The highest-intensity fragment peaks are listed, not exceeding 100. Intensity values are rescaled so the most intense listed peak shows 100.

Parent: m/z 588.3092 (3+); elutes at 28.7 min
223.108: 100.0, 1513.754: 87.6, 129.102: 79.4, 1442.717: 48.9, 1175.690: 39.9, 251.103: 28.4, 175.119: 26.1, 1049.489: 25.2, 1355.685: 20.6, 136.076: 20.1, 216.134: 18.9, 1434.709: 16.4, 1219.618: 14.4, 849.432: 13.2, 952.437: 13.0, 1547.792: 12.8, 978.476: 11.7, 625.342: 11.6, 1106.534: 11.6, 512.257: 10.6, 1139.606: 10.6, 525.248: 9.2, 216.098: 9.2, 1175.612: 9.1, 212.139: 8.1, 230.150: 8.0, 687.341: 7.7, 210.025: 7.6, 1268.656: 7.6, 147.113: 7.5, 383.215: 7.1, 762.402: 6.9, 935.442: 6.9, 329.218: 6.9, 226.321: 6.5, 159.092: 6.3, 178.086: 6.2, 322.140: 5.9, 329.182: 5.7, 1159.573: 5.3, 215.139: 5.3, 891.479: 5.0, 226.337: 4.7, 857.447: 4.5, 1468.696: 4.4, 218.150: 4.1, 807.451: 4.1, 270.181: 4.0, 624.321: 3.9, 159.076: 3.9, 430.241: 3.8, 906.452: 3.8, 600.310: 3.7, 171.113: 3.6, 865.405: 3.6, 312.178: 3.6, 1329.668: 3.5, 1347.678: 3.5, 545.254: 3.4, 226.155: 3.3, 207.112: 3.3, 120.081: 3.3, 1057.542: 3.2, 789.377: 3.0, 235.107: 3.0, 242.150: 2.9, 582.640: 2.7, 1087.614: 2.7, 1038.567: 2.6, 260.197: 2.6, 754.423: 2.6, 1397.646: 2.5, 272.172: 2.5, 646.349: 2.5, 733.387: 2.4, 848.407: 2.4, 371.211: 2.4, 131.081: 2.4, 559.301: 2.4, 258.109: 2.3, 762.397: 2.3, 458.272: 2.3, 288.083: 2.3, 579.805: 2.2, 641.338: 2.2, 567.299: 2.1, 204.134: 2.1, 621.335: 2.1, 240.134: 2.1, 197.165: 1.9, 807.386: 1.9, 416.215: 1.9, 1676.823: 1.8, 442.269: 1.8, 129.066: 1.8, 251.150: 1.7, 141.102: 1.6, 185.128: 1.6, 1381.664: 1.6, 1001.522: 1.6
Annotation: 175.119 y(1); 312.178 y(2); 383.215 y(3); 512.257 y(4); 625.342 y(5); 762.402 y(6); 849.432 y(7); 978.476 y(8); 1106.534 y(9); 1219.618 y(10); 1347.678 y(11); 1434.709 y(12); 1547.792 y(13); 559.301 y(14)+++; 216.134 b(2); 329.218 b(3); 1001.522 b(9); 416.215 y(7)-H2O++; 545.254 y(9)-NH3++; 1329.668 y(11)-H2O; 582.640 precursor-NH3+++; 329.182 int LSQ; 442.269 int LSQL
Suggested sequence: SKLSQLQESHLEAHR - firm, 99%
Formula: C74H123N25O25 | Calculated mass: 1761.9122 Da | Mass error: -3.6 ppm | Explained intensity: 21% | From protein: Epidermal growth factor receptor substrate 15-like 1 (Eps15l1, A0A8I6A726) | Species: Rattus norvegicus | Neutral mass: 1761.906 Da

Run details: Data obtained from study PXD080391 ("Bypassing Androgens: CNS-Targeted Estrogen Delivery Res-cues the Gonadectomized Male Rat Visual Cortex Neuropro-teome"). Derived from Rattus norvegicus. The sample: strain: Brown Norway; material: visual cortex. Digest: trypsin. Spectra from Orbitrap Exploris 480.